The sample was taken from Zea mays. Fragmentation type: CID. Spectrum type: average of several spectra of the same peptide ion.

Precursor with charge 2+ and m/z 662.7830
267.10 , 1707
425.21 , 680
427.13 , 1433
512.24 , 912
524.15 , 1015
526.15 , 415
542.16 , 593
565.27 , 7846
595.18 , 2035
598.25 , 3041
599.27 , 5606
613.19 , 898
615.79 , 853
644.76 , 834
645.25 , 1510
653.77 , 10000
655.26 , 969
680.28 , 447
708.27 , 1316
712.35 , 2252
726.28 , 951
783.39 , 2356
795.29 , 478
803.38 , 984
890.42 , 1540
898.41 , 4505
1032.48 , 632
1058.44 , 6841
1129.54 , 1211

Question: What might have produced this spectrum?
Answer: EHC[Carbamidomethyl]DAISSSYR
Probability: 0.99

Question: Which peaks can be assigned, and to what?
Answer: 425.21 (y3), 512.24 (y4), 599.27 (y5), 712.35 (y6), 783.39 (y7), 898.41 (y8), 1058.44 (y9), 598.25 (y10^2), 267.10 (b2), 427.13 (b3), 542.16 (b4), 613.19 (b5), 726.28 (b6), 524.15 (b4-H2O), 595.18 (b5-H2O), 708.27 (b6-H2O), 795.29 (b7-H2O), 653.77 (precursor-H2O^2)

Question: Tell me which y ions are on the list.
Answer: y3, y4, y5, y6, y7, y8, y9 and y10.